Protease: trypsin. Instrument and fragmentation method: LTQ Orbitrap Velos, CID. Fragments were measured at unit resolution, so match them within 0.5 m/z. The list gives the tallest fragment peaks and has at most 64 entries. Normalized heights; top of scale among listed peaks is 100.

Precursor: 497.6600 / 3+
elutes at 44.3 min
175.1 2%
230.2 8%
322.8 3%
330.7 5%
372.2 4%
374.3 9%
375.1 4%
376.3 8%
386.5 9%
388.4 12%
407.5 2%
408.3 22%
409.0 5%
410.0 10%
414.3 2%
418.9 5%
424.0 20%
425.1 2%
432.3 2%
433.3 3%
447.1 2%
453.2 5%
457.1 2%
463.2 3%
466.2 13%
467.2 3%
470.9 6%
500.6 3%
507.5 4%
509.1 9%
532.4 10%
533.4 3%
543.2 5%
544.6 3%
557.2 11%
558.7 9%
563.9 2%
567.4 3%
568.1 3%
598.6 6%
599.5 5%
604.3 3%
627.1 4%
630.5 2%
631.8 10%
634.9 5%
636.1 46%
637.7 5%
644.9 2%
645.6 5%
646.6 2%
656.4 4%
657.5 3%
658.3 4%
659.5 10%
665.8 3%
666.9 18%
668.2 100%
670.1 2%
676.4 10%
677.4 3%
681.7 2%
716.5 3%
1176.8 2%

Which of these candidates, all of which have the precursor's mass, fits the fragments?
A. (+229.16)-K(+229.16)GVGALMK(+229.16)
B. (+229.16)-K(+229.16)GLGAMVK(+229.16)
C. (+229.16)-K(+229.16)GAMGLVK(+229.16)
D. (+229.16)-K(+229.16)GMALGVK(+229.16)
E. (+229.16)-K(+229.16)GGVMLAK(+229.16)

Candidate D. b and y ions matched in the spectrum: 9 for A, 9 for B, 9 for C, 11 for D and 8 for E.

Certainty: 98%
Fragment assignments: 376.3 y1 | 532.4 y3 | 645.6 y4 | 716.5 y5 | 388.4 b3++ | 424.0 b4++ | 509.1 b6++ | 558.7 b7++ | 533.4 y3 M+1 | 646.6 y4 M+1